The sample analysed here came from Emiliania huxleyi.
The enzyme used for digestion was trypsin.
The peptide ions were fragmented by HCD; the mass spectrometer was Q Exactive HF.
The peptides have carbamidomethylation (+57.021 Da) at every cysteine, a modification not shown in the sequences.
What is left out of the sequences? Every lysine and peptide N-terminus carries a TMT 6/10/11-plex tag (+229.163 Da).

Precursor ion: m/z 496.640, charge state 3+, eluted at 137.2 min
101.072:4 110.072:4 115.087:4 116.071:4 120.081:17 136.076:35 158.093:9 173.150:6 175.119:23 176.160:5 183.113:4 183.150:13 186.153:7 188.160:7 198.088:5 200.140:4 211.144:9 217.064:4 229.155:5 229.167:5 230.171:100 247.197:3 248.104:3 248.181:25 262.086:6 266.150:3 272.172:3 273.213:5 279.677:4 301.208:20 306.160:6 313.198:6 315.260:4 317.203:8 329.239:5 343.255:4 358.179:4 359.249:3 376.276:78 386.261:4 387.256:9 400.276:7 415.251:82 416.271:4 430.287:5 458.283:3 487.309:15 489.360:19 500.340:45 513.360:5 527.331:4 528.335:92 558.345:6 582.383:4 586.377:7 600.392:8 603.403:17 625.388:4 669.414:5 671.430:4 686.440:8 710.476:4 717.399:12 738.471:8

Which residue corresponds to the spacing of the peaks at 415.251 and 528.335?
The gap comes to 113.084. The residue that fits is leucine or isoleucine (L/I), residue mass 113.084.

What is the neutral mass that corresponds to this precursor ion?
Multiplying (m/z − 1.00728) by 3 gives a neutral mass of 1486.898 Da.

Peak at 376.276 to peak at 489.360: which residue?
For a gap of 113.084, the match is leucine or isoleucine (L/I), with residue mass 113.084.

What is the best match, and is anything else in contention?
ANIPLM[+15.9949]NLK [very strong, 99%]

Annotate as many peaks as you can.
IP-CO internal (183.150), IP internal (211.144), cleaved tag (230.171), M[+15.9949]N internal (262.086), a1 (273.213), b1 (301.208), PLM[+15.9949] internal (358.179), y1-NH3 (359.249), y1 (376.276), a2 (387.256), b2 (415.251), y2 (489.360), a3 (500.340), b3 (528.335), y3-NH3 (586.377), y3 (603.403), b4 (625.388), y4-CH4SO (686.440), a5 (710.476), b5 (738.471)

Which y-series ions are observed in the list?
y1, y2 and y3.

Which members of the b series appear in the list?
b1, b2, b3, b4 and b5.